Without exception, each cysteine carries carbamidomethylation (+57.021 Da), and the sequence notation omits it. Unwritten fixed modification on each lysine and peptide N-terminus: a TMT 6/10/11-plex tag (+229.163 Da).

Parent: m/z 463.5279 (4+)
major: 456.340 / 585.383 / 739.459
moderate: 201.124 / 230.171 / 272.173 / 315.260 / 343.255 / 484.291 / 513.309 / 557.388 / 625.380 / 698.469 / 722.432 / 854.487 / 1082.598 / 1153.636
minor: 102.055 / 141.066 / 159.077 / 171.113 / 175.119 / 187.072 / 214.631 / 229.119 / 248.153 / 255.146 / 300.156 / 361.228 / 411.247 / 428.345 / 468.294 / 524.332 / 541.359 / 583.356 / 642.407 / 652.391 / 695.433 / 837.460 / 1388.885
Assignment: LLELADIDPTLRPR
How sure: 99%
Modifications: only the fixed ones | Monoisotopic mass: 1850.0828 Da | Mass error: -0.2 ppm | Matched intensity: 92% | Protein match: Dimethyladenosine transferase 1, mitochondrial (TFB1M, Q8WVM0) | Protein positions: 280-293 | Protein's organism: Homo sapiens | Order not fixed by the main ion series: L11-R12
Annotated peaks:
- 102.055: Imm-E
- 159.077: int AD-CO
- 175.119: y1
- 187.072: int AD
- 201.124: int DI-CO
- 229.119: int DI
- 230.171: cleaved tag
- 255.146: y2-NH3
- 272.173: y2
- 300.156: int LAD
- 315.260: a1
- 343.255: b1
- 361.228: y6-H2O++
- 411.247: y3-NH3
- 428.345: a2
- 456.340: b2
- 468.294: int PTLR
- 484.291: y8++
- 524.332: y4-NH3
- 541.359: y4
- 557.388: a3
- 585.383: b3
- 625.380: y5-NH3
- 642.407: y5
- 698.469: b4
- 722.432: y6-NH3
- 739.459: y6
- 837.460: y7-NH3
- 854.487: y7
- 1082.598: y9
- 1153.636: y10

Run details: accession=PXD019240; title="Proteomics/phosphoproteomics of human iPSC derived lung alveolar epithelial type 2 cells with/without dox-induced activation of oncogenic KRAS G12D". Sample organism: Homo sapiens. Recorded for this sample: strain: iPSC line with NKX2-1 GFP and SFTPC tdTomato reporters; material: iPSC-derived alveolar epithelial type 2 cells; genotype: doxycycline-inducible KRAS G12D in AAVS1; extract: whole proteome; tmt mix: doxycycline vs vehicle. The proteins underwent trypsin digestion. Which instrument? Q Exactive HF-X. Fragment peaks have been charge-reduced to 1+ wherever their charge could be determined.